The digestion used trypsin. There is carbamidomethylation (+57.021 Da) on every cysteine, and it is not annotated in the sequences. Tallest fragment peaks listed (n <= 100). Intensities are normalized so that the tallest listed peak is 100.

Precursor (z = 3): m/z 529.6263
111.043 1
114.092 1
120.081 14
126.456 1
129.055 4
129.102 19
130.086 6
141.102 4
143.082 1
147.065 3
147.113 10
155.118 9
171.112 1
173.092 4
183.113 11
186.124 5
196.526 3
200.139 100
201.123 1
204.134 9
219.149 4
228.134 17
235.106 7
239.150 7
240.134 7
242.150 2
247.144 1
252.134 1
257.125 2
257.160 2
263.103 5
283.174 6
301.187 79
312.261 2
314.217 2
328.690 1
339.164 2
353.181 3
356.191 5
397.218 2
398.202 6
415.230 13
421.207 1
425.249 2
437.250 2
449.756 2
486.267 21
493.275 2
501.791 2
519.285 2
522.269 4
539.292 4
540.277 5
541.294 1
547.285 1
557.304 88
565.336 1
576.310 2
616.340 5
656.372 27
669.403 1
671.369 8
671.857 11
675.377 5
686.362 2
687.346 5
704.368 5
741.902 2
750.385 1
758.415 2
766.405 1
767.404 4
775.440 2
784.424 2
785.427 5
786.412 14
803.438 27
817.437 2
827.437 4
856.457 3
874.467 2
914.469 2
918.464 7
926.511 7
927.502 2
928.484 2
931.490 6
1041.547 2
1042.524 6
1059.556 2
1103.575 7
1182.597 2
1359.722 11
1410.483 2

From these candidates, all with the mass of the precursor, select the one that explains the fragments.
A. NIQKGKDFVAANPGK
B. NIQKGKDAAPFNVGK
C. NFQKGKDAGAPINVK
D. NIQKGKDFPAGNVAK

Candidate A: NIQKGKDFVAANPGK.

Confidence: very high, 99%
Fragment annotation:
m/z 120.081: immonium F
m/z 129.102: y1-H2O
m/z 130.086: y1-NH3
m/z 143.082: AA internal
m/z 147.113: y1
m/z 171.112: VA internal
m/z 186.124: y2-H2O
m/z 200.139: a2
m/z 204.134: y2
m/z 219.149: FV-CO internal
m/z 228.134: b2
m/z 235.106: DF-CO internal
m/z 242.150: IQ internal
m/z 247.144: FV internal
m/z 257.125: AAN internal
m/z 257.160: QK internal
m/z 263.103: DF internal
m/z 283.174: y3-H2O
m/z 301.187: y3
m/z 314.217: KGK internal
m/z 328.690: y7++
m/z 339.164: b3-NH3
m/z 356.191: b3
m/z 397.218: y4-H2O
m/z 398.202: y4-NH3
m/z 415.230: y4
m/z 486.267: y5
m/z 540.277: y6-NH3
m/z 557.304: y6
m/z 616.340: y12++
m/z 656.372: y7
m/z 669.403: b6
m/z 671.369: y13-H2O++
m/z 671.857: y13-NH3++
m/z 767.404: b7-NH3
m/z 784.424: b7
m/z 786.412: y8-NH3
m/z 803.438: y8
m/z 914.469: b8-NH3
m/z 918.464: y9
m/z 931.490: b8
m/z 1103.575: y11
m/z 1359.722: y13